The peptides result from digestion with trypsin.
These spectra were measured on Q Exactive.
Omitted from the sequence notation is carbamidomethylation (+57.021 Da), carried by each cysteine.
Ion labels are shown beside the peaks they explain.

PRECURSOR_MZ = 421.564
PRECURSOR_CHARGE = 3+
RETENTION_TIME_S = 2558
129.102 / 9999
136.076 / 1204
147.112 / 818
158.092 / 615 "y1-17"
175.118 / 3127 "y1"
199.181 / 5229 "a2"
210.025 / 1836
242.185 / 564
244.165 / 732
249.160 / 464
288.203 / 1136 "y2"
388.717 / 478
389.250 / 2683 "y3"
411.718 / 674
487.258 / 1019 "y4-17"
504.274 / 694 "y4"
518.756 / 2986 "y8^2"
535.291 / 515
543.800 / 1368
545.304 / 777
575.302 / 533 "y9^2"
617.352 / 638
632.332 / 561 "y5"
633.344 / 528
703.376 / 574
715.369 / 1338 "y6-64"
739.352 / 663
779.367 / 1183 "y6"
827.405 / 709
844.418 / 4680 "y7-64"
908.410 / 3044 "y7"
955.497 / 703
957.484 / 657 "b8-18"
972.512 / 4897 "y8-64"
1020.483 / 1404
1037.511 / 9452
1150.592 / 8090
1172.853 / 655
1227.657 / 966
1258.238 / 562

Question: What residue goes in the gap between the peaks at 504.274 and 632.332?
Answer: Gap 128.058: glutamine (Q), residue mass 128.059.

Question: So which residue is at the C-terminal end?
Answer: Arginine, i.e. R.

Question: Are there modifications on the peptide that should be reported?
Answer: Yes. Reportable: oxidation on M5.

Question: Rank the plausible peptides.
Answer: LLKEM(ox)QDTIR (very strong)

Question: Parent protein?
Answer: Male fertility factor kl3 (kl-3, A8Y5B7), residues 1764 to 1773.

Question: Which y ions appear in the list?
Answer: y1, y2, y3, y4, y5, y6, y7, y8 and y9.

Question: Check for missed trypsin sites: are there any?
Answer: 1 skipped, after K3.

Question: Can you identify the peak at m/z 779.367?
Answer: You are looking at y6 at m/z 779.367, which corresponds to the last 6 residues (MQDTIR), charge 1+.